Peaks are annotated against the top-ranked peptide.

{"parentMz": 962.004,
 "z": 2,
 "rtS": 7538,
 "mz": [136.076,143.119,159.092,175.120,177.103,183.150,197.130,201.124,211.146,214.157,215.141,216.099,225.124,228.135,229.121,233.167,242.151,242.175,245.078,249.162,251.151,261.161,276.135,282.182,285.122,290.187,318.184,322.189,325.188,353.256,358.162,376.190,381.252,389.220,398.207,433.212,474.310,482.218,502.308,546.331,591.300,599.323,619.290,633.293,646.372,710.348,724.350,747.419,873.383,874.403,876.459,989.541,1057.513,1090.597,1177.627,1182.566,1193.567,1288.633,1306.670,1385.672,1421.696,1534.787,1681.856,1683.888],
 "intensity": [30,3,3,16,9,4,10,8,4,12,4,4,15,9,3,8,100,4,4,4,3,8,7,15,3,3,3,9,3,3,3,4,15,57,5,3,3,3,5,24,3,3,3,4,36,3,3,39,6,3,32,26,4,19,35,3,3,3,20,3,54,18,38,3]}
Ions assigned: y1 (175.120) | TL-H2O internal (197.130) | ID-CO internal (201.124) | a2 (214.157) | TL internal (215.141) | b2-NH3 (225.124) | NL internal (228.135) | ID internal (229.121) | FI-CO internal (233.167) | b2 (242.151) | DE internal (245.078) | FI internal (261.161) | QF internal (276.135) | y2 (322.189) | PNL internal (325.188) | IDE internal (358.162) | FID internal (376.190) | b3 (389.220) | a4 (474.310) | b4 (502.308) | b5-H2O (599.323) | y5 (646.372) | y6 (747.419) | y7 (876.459) | y8 (989.541) | y9 (1090.597) | y10 (1177.627) | y11 (1306.670) | y12 (1421.696) | y13 (1534.787) | y14 (1681.856)
Interpretation: IQFIDESTLETPNLFR
Reliability: firm
Molecular formula: C87H135N21O28
Cleavages seen: 12 of 15
From protein: Uncharacterized protein (NEMVEDRAFT_v1g244314, A7SCK3)
Location: 209-224
Organism: Nematostella vectensis
Order not shown by the fragments: I1-Q2, P12-L14

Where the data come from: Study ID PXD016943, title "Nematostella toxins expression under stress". Sample: Nematostella vectensis. Recorded for this sample: material: whole polyps (3 females pooled); strain: North Carolina population; treatment: control (20 °C, normal conditions). enzyme=trypsin. The peptide ions were fragmented by HCD; the mass spectrometer was Q Exactive.